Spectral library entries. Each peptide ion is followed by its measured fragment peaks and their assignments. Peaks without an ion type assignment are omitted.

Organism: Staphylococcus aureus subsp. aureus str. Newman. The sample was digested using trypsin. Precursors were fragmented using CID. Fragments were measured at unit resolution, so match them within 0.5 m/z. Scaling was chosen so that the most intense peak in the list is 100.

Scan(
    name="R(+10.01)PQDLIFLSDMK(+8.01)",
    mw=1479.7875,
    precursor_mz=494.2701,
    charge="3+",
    data=[(286.2,26,"y2+"),(365.7,14,"y6-H2O++"),(367.3,57,"b6++"),(374.6,80,"y6++"),(401.2,6,"y3+"),(431.4,18,"y7++"),(440.7,41,"b7++"),(488.3,11,"y4+"),(507.4,9,"b4+"),(598.3,8,"b10++"),(601.3,45,"y5+"),(620.4,78,"b5+"),(733.6,74,"b6+"),(748.4,100,"y6+"),(880.6,9,"b7+")]
)
Confidence in the match: 99%

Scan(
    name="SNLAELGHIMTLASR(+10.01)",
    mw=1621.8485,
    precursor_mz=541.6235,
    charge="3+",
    data=[(202.0,12,"b2+"),(287.2,6,"a3+"),(315.3,10,"b3+"),(386.2,5,"b4+"),(456.5,14,"y4+"),(468.3,4,"b9++"),(498.4,18,"y9++"),(515.3,4,"b5+"),(554.8,11,"y10++"),(557.4,10,"y5+"),(610.4,19,"b6-H2O+ or y11-H2O++"),(619.4,59,"y11++"),(628.4,9,"b6+"),(629.6,4,"b6+ isotope"),(645.9,22,"y12-H2O++"),(654.8,100,"y12++"),(702.5,12,"y13-H2O++"),(711.5,85,"y13++")]
)
Confidence in the match: 99%

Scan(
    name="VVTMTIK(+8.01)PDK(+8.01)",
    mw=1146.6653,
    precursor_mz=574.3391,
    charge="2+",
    data=[(300.2,8,"b3+"),(367.2,17,"y3+"),(413.4,4,"b4-H2O+"),(475.2,100,"y8++"),(485.4,4,"y4-H2O+"),(503.4,14,"y4+"),(514.3,6,"b5-H2O+"),(524.8,23,"y9++"),(565.3,98,"parent-H2O++"),(616.5,17,"y5+"),(645.5,6,"b6+"),(717.6,37,"y6+"),(848.6,19,"y7+"),(931.6,7,"y8-H2O+"),(949.7,70,"y8+"),(950.8,5,"y8+ isotope"),(993.7,12,"b9+")]
)
Confidence in the match: 99%